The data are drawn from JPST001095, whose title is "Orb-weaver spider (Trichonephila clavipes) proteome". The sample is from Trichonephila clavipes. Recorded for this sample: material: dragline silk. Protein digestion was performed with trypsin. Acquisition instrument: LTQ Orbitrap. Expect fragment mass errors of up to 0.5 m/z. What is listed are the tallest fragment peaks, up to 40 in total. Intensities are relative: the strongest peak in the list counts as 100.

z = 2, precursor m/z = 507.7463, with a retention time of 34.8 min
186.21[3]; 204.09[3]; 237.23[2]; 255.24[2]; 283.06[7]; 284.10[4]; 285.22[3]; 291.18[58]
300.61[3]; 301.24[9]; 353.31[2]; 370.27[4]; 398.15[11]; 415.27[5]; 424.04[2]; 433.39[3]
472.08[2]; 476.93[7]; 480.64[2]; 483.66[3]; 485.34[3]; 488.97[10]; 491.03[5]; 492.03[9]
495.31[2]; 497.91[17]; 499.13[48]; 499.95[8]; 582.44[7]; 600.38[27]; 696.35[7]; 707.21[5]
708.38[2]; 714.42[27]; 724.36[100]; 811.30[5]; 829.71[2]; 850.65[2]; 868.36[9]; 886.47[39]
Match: KGDNPPDSGK
Posterior probability: 99%
Close rivals: n/a
Modifications: none
Monoisotopic mass: 1013.4778 Da
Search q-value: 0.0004
Protein match: Uncharacterized protein (TNCV_844411, A0A8X7BLG6)
Observed mass: 1013.478 Da
Peak annotations: 204.09 (y2); 291.18 (y3); 600.38 (y6); 714.42 (y7); 886.47 (y9); 301.24 (b3); 415.27 (b4); 724.36 (b7); 868.36 (b9); 485.34 (y5-H2O); 582.44 (y6-H2O); 398.15 (b4-NH3); 495.31 (b5-NH3); 499.13 (prec-H2O^2+)